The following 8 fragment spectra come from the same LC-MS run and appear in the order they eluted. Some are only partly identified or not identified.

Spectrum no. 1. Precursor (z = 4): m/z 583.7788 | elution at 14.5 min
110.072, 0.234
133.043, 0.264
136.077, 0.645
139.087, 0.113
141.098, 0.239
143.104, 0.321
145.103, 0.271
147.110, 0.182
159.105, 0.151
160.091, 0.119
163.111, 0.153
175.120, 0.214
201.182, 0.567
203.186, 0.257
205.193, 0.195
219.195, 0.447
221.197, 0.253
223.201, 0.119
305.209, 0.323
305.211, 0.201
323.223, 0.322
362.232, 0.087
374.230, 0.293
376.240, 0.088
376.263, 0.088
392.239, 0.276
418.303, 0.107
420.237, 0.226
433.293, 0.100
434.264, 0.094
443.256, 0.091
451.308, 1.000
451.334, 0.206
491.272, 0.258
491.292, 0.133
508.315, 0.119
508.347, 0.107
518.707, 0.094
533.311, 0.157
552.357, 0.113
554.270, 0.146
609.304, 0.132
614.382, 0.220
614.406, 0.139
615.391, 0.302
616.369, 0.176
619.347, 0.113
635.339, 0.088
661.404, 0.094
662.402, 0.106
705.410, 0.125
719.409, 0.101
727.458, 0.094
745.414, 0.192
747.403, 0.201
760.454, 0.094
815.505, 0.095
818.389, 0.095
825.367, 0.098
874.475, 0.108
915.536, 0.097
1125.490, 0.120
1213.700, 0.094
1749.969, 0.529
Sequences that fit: {"[iTRAQ8plex]-SC[Carbamidomethyl]GTDGGDAC[Carbamidomethyl]MTSLYK[iTRAQ8plex] selected as M+1": "high, 90%"}
Peak assignments:
* 133.043 = Imm-C(cam)
* 136.077 = Imm-Y
* 305.211 = tag ion
* 392.239 = b1
* 451.308 = y1
* 609.304 = b3
* 614.382 = y2
* 615.391 = y2 13C
* 727.458 = y3
* 825.367 = b5
* 915.536 = y5
* 1125.490 = b9

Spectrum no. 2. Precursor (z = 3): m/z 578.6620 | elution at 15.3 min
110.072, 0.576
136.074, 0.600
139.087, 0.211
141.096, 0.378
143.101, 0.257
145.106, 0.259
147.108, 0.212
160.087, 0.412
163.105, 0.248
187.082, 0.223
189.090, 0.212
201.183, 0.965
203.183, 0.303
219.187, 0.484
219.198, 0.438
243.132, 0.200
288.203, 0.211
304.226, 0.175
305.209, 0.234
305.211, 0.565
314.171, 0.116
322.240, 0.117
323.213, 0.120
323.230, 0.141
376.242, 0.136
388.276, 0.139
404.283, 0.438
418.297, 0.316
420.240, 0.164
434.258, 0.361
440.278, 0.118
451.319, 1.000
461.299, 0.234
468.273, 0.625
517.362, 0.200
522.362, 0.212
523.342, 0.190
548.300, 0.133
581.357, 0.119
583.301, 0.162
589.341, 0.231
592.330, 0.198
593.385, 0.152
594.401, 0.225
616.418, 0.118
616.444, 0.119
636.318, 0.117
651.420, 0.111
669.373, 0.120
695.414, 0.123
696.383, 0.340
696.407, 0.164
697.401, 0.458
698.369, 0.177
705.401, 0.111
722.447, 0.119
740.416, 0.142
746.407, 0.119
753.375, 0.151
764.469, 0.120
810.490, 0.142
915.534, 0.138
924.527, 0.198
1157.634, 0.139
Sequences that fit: {"[iTRAQ8plex]-YIDIN[Deamidated]SEAAK[iTRAQ8plex] selected as M+1": "moderate, 70%", "[iTRAQ8plex]-YIDINSEAAK[iTRAQ8plex] selected as M+2": "very low, 20%"}
The extra dalton could be deamidation or an isotope peak.
Peak assignments (top candidate):
* 136.074 = Imm-Y
* 305.211 = tag ion
* 440.278 = a1
* 451.319 = y1
* 468.273 = b1
* 522.362 = y2
* 581.357 = b2
* 593.385 = y3
* 696.383 = b3
* 705.401 = y4-NH3
* 722.447 = y4

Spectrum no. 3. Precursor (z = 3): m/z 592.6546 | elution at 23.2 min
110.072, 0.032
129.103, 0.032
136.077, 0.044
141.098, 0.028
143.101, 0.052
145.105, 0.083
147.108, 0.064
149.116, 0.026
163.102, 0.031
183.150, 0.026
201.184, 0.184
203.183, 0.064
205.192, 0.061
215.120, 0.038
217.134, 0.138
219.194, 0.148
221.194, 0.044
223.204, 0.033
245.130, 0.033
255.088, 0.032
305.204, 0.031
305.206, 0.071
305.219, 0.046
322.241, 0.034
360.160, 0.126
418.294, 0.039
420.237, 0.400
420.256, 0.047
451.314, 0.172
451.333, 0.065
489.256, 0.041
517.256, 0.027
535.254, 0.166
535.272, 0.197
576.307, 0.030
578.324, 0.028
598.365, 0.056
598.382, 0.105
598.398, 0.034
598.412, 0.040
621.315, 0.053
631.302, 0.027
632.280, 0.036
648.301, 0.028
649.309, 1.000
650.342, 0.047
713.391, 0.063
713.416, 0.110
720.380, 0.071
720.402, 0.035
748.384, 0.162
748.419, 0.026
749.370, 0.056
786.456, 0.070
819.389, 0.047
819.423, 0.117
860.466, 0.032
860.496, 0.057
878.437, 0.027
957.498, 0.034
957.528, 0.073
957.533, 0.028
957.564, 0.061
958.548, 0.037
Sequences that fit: {"[iTRAQ8plex]-DN[Deamidated]NVAPFDFK[iTRAQ8plex]": "high, 85%", "[iTRAQ8plex]-DNN[Deamidated]VAPFDFK[iTRAQ8plex]": "very low, 10%"}
The doubt is over which residue is modified.
Peak assignments (top candidate):
* 217.134 = internal PF-CO
* 245.130 = internal PF
* 420.237 = b1
* 451.314 = y1
* 517.256 = b2-H2O
* 535.272 = b2
* 598.382 = y2
* 621.315 = a3
* 631.302 = b3-H2O
* 632.280 = b3-NH3
* 649.309 = b3
* 713.416 = y3
* 720.380 = a4
* 748.384 = b4
* 819.423 = b5
* 860.496 = y4
* 957.533 = y5

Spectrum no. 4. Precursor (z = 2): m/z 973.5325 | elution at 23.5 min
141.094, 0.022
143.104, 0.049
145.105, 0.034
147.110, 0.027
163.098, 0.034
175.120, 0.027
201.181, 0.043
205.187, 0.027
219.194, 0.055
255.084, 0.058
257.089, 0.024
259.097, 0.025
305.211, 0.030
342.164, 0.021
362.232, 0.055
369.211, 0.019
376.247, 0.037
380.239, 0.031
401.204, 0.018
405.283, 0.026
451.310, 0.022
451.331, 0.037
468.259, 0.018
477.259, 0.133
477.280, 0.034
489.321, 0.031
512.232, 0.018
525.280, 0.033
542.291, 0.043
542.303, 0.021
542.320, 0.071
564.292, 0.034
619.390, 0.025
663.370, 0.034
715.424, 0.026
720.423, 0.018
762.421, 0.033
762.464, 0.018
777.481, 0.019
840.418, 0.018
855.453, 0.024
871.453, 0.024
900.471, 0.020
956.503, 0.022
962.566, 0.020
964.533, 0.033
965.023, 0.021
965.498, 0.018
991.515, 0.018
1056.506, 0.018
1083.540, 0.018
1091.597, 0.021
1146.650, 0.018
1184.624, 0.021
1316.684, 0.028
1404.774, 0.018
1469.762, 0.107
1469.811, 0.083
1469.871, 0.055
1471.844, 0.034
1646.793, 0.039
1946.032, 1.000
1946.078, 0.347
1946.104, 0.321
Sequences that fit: {"[iTRAQ8plex]-GN[Deamidated]SVVTVEALEPVNRG": "very high, 99%"}
Peak assignments:
* 305.211 = tag ion
* 362.232 = b1
* 477.259 = b2
* 525.280 = y5-NH3
* 542.291 = y10++
* 542.303 = y5
* 564.292 = b3
* 663.370 = b4
* 762.421 = b5
* 855.453 = y8
* 964.533 = p-H2O++
* 965.023 = p-NH3++
* 1091.597 = b8
* 1184.624 = y11
* 1404.774 = b11
* 1469.811 = y14
* 1946.032 = p

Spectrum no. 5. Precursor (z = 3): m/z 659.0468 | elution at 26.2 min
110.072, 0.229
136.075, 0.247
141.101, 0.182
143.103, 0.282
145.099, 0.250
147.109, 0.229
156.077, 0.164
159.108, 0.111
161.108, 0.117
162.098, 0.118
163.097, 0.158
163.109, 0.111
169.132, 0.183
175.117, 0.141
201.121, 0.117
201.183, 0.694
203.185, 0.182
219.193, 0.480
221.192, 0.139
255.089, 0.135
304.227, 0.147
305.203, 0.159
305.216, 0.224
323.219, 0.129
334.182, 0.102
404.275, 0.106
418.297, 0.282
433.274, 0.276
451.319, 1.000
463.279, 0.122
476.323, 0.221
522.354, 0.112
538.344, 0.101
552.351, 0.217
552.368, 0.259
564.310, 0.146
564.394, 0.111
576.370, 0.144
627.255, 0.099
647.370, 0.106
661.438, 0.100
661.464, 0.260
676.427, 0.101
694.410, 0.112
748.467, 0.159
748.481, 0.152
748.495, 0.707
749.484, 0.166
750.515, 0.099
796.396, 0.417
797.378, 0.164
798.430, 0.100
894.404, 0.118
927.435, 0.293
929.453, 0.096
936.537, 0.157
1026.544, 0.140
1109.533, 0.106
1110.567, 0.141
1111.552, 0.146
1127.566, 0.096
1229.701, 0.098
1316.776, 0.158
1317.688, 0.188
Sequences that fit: {"[iTRAQ8plex]-QMTMMVTVPVTK[iTRAQ8plex] selected as M+1": "very high, 99%"}
Peak assignments:
* 433.274 = b1
* 451.319 = y1
* 552.368 = y2
* 564.310 = b2
* 748.481 = y4
* 749.484 = y4 13C
* 796.396 = b4
* 927.435 = b5
* 1109.533 = b7-H2O
* 1127.566 = b7

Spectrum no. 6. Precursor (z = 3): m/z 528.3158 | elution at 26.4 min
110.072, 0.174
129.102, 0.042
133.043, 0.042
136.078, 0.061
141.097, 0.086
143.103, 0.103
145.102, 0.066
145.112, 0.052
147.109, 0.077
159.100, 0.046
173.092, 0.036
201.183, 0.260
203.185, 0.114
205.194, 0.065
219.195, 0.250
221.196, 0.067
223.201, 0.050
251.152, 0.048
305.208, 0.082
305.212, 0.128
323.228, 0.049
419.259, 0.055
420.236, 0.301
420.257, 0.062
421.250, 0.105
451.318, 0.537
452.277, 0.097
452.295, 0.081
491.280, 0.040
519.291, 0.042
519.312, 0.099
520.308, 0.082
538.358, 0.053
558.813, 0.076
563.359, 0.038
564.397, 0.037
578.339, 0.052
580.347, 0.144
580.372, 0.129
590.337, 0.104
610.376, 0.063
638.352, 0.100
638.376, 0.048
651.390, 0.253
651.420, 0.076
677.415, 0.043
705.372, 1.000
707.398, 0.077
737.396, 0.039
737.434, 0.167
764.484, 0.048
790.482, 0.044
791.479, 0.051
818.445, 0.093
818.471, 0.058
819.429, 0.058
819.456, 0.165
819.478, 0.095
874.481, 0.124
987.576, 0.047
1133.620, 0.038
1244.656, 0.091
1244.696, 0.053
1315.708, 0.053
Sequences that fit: {"[iTRAQ8plex]-DVADILAEK[iTRAQ8plex] selected as M+1": "very high, 99%"}
Peak assignments:
* 305.212 = tag ion
* 420.236 = b1
* 451.318 = y1
* 519.312 = b2
* 580.372 = y2
* 590.337 = b3
* 651.390 = y3
* 705.372 = b4
* 764.484 = y4
* 818.445 = b5

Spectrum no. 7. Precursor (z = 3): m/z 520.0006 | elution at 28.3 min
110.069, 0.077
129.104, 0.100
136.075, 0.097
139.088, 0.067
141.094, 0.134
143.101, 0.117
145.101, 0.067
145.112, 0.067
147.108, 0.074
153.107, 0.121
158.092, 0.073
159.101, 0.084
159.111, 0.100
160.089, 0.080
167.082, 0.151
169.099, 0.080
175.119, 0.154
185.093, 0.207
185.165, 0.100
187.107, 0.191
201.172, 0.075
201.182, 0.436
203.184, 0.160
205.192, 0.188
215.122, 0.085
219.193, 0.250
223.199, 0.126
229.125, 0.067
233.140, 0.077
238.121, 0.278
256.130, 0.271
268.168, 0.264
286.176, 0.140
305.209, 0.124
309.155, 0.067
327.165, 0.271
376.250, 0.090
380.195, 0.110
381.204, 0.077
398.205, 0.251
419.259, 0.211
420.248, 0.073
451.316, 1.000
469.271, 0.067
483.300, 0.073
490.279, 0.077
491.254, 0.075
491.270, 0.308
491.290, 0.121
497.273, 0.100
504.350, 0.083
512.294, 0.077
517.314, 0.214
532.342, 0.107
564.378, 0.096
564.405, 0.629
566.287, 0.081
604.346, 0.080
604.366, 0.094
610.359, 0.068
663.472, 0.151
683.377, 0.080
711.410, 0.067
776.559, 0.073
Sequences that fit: {"VSVVPSAAALVIK[iTRAQ8plex]": "very high, 99%"}
Peak assignments:
* 159.111 = a2
* 169.099 = b2-H2O
* 187.107 = b2
* 238.121 = internal PSA-H2O
* 256.130 = internal PSA
* 268.168 = b3-H2O
* 286.176 = b3
* 327.165 = internal PSAA
* 398.205 = internal PSAAA
* 451.316 = y1
* 564.405 = y2
* 663.472 = y3
* 711.410 = b8
* 776.559 = y4

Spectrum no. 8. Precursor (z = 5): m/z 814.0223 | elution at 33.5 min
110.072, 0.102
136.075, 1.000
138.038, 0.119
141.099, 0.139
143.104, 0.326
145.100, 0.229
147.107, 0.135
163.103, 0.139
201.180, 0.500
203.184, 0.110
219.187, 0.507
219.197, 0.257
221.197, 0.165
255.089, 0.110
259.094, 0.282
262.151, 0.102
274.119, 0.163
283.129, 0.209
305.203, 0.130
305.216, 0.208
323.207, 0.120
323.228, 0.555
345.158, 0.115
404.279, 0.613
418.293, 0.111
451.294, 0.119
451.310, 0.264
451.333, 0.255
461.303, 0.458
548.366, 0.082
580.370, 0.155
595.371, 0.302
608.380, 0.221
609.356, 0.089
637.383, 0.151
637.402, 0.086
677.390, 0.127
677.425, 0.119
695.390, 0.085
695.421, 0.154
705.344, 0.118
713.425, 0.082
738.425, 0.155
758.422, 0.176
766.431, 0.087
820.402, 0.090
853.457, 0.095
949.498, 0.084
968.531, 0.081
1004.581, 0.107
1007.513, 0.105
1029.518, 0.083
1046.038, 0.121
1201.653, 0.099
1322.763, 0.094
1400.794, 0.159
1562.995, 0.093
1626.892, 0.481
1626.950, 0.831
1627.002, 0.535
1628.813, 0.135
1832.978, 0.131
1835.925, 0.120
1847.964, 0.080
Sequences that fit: {"[iTRAQ8plex]-VGFSASSGNQYQSHSVLSWSFYSGLYYIGHK[iTRAQ8plex] selected as M+1": "very low, 30%"}
Peak assignments:
* 110.072 = Imm-H
* 136.075 = Imm-Y
* 323.207 = y3++
* 404.279 = b1
* 451.310 = y1
* 461.303 = b2
* 580.370 = a3
* 608.380 = b3
* 677.390 = b4-H2O
* 695.390 = b4
* 766.431 = b5
* 853.457 = b6

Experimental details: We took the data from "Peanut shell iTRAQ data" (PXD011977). Species of origin: Arachis hypogaea. Sample conditions: run type: fraction series; material: shell; extract: high-pH reversed-phase peptide fraction; itraq channels: mixed treatment conditions. Cleavage enzyme: trypsin. These spectra were measured on TripleTOF 5600.